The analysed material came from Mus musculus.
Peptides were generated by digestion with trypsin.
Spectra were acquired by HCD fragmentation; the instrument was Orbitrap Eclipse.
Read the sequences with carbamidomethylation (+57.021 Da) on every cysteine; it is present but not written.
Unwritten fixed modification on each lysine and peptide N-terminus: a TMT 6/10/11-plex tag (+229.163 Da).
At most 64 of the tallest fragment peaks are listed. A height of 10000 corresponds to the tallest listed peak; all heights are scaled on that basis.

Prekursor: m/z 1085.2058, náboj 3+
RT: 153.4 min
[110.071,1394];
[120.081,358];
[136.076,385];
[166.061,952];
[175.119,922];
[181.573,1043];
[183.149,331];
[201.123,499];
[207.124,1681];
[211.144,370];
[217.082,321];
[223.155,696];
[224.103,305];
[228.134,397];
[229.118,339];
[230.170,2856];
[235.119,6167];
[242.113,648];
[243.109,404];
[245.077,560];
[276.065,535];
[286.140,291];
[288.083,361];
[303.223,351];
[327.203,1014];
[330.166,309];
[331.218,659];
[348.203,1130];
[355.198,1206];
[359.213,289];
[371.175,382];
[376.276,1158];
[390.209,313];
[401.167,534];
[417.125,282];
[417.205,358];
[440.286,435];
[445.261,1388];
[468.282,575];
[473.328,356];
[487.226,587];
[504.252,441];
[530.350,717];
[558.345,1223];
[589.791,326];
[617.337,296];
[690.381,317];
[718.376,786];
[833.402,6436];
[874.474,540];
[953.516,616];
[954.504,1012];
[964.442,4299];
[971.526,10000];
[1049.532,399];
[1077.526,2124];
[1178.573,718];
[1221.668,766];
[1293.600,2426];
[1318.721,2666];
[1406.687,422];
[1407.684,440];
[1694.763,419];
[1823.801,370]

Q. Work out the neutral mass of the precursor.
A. It is 3252.596 Da, since (m/z − 1.00728) × 3 gives that value.

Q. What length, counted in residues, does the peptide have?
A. Length: 27 residues.

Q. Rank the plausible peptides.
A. TNLCDMITDLGDDELPHIPSGIINQSR, 99%

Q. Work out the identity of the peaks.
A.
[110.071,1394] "imm H";
[120.081,358] "unknown";
[136.076,385] "unknown";
[166.061,952] "unknown";
[175.119,922] "y1";
[181.573,1043] "unknown";
[183.149,331] "internal-LP-CO";
[201.123,499] "internal-DL-CO";
[207.124,1681] "internal-PH-CO";
[211.144,370] "internal-LP";
[217.082,321] "internal-TD";
[223.155,696] "unknown";
[224.103,305] "internal-PSG-H2O";
[228.134,397] "internal-NL";
[229.118,339] "internal-DL";
[230.170,2856] "intact tag";
[235.119,6167] "internal-PH";
[242.113,648] "internal-PSG";
[243.109,404] "internal-NQ";
[245.077,560] "internal-DE";
[276.065,535] "internal-CD";
[286.140,291] "internal-DLG";
[288.083,361] "internal-GDD";
[303.223,351] "a1";
[327.203,1014] "unknown";
[330.166,309] "internal-ITD";
[331.218,659] "b1";
[348.203,1130] "internal-LPH";
[355.198,1206] "internal-IPSG";
[359.213,289] "unknown";
[371.175,382] "unknown";
[376.276,1158] "unknown";
[390.209,313] "y3";
[401.167,534] "internal-DLGD";
[417.125,282] "internal-GDDE";
[417.205,358] "unknown";
[440.286,435] "unknown";
[445.261,1388] "b2";
[468.282,575] "internal-PSGII";
[473.328,356] "unknown";
[487.226,587] "y4-NH3";
[504.252,441] "y4";
[530.350,717] "a3";
[558.345,1223] "b3";
[589.791,326] "unknown";
[617.337,296] "y5";
[690.381,317] "a4";
[718.376,786] "b4";
[833.402,6436] "b5";
[874.474,540] "y8";
[953.516,616] "y9-H2O";
[954.504,1012] "y9-NH3";
[964.442,4299] "b6";
[971.526,10000] "y9";
[1049.532,399] "a7";
[1077.526,2124] "b7";
[1178.573,718] "b8";
[1221.668,766] "y11";
[1293.600,2426] "b9";
[1318.721,2666] "y12";
[1406.687,422] "b10";
[1407.684,440] "b10 iso1";
[1694.763,419] "unknown";
[1823.801,370] "unknown"